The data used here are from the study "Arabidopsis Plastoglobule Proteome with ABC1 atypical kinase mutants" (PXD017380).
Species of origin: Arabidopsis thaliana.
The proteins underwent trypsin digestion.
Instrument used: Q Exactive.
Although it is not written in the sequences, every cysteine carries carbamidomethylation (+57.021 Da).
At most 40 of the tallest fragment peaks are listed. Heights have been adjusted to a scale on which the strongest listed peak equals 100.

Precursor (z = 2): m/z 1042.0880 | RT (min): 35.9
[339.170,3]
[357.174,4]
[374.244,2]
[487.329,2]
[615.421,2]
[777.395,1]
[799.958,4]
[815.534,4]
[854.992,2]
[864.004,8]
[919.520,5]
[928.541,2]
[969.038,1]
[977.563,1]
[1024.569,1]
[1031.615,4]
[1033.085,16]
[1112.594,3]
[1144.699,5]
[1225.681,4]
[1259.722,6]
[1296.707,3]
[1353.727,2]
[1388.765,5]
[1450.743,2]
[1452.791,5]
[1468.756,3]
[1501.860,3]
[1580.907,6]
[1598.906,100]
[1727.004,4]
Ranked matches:
  EVQKPLEDITDSLKIAGVK: 0.99
Chemical formula: C92H159N23O31; Monoisotopic mass: 2082.1572 Da; Precursor mass error: +2.0 ppm; Explained intensity: 90%; Cleavages seen: 13 of 18; Order not fixed by the main ion series: V2-Q3, T10-D11, S12-L13, A16-V18
Fragment annotation:
374.24 → y(4)
487.33 → y(5)
615.42 → y(6)
815.53 → y(8)
1031.62 → y(10)
1144.70 → y(11)
1259.72 → y(12)
1388.77 → y(13)
1501.86 → y(14)
1598.91 → y(15)
799.96 → y(15) 2+
1727.00 → y(16)
864.00 → y(16) 2+
977.56 → y(18) 2+
357.17 → b(3)
1468.76 → b(13)
969.04 → b(18) 2+
1580.91 → y(15)-H2O
854.99 → y(16)-H2O 2+
919.52 → y(17)-NH3 2+
339.17 → b(3)-H2O
1450.74 → b(13)-H2O
1033.09 → precursor-H2O 2+